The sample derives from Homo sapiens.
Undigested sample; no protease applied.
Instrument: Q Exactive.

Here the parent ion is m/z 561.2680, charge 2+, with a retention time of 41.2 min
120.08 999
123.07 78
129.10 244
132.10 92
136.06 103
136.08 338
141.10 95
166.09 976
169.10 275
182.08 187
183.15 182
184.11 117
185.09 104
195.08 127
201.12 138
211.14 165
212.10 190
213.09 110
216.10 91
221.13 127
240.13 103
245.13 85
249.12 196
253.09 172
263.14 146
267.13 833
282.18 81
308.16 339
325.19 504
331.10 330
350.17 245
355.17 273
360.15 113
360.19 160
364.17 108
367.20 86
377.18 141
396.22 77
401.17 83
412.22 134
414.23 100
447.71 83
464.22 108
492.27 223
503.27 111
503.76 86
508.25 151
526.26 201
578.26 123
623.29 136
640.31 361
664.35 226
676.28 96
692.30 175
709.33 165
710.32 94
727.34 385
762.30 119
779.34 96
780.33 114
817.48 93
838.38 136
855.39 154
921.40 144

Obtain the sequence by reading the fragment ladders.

The precursor ion (m/z 561.2680, charge 2+) has a neutral mass of 1120.521 Da.

With a proton (1.007) as the starting point, the b ladder from the N-terminus reads:
b2 212.10: +211.09 = a gap that could be N + P
b3 325.19: +113.09 = L/I
b4 412.22: +87.03 = S
b5 526.26: +114.04 = N
b6 640.31: +114.05 = N
b7 727.34: +87.03 = S
b8 855.39: +128.05 = Q
Step from the final b ion to the whole peptide (MH+ - H2O): 248.13 = a gap that could be F + T

That gives {211.09}LSNNSQ{248.13}; these steps do not settle the rest. Read L as L or I.

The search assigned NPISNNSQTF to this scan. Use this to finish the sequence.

Gap 211.09 -> NP (211.096)
Gap 248.13 -> TF (248.116)
Total: 1120.515 Da calculated, 1120.521 Da from the precursor.

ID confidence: highly likely
Alternative assignments: PNISNNSQTF - less likely
Peak assignments (first sequence): 166.09 y1, 183.15 internal-PI-CO, 184.11 a2, 195.08 b2-NH3, 201.12 internal-IS, 211.14 internal-PI, 212.10 b2, 216.10 internal-SQ, 249.12 y2-H2O, 267.13 y2, 308.16 b3-NH3, 325.19 b3, 377.18 y3-H2O, 412.22 b4, 464.22 y4-H2O, 508.25 b5-H2O, 526.26 b5, 578.26 y5-H2O, 623.29 b6-NH3, 640.31 b6, 692.30 y6-H2O, 709.33 b7-H2O, 727.34 b7, 779.34 y7-H2O, 855.39 b8